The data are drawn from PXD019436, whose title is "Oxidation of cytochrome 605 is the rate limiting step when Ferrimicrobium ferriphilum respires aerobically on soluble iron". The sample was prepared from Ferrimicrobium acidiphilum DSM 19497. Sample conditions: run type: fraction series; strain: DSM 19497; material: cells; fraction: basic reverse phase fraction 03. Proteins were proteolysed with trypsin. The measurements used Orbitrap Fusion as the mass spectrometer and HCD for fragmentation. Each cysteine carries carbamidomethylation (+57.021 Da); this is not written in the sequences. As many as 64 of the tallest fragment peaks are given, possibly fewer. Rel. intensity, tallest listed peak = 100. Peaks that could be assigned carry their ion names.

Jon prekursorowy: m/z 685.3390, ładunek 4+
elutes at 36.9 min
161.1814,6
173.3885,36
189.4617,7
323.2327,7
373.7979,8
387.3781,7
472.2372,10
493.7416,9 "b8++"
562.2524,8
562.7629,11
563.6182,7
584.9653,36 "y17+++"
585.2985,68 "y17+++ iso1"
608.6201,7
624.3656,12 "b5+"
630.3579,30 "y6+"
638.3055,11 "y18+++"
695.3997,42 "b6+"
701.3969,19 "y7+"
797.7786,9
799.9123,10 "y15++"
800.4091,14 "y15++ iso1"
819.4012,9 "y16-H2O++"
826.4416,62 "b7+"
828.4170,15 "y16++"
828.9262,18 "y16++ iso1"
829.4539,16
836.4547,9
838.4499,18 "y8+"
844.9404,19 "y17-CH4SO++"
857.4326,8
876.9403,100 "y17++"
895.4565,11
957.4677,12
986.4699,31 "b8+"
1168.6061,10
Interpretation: RPAIWAMCPGGM[Oxidation]NISELHAPSLTGR (very likely)
Chemical formula: C117H188N36O34S3; Precursor error: +0.7 ppm; Explained intensity: 73%; Backbone bonds with an ion: 9 of 24; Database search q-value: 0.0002; Protein: Ycf48-like protein (FEAC_01790, A0A0D8FZ06); Observed mass: 2737.327 Da; Order not fixed by the main ion series: R1-W5, G11-L17, P20-R25